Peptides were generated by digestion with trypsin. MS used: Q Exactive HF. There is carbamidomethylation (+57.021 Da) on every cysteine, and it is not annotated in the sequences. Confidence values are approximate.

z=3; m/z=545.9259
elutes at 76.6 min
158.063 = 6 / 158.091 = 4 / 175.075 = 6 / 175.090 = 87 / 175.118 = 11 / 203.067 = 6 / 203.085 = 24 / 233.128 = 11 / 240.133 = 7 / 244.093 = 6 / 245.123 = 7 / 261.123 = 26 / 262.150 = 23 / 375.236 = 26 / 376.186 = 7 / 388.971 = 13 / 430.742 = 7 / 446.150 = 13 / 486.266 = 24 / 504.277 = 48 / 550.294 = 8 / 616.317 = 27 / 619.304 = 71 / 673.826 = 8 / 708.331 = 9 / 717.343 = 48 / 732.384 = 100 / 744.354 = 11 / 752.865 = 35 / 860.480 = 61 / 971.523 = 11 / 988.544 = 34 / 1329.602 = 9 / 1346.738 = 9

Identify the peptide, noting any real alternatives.
MASDNEQKLDELSR
Estimated confidence: 99%

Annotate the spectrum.
y1 +R (175.118), y2 +S (262.150), y3 +L (375.236), y4 +E (504.277), y5 +D (619.304), y6 +L (732.384), y7 +K (860.480), y7^2+ (430.742), y8 +Q (988.544), y10^2+ +NE (616.317), y11^2+ +D (673.826), y12^2+ +S (717.343), y13^2+ +A (752.865), b2 +MA (203.085), y1-17 (158.091), y2-17 (245.123), y4-18 (486.266), y8-17 (971.523), y9-18^2+ (550.294), y12-18^2+ (708.331), y13-17^2+ (744.354), a2 (175.090), int SD (203.067), int NE (244.093), int SDNE (446.150)

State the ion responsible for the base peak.
The annotation at m/z 732.384 is y6, which stands for the last 6 residues (LDELSR), charge 1+.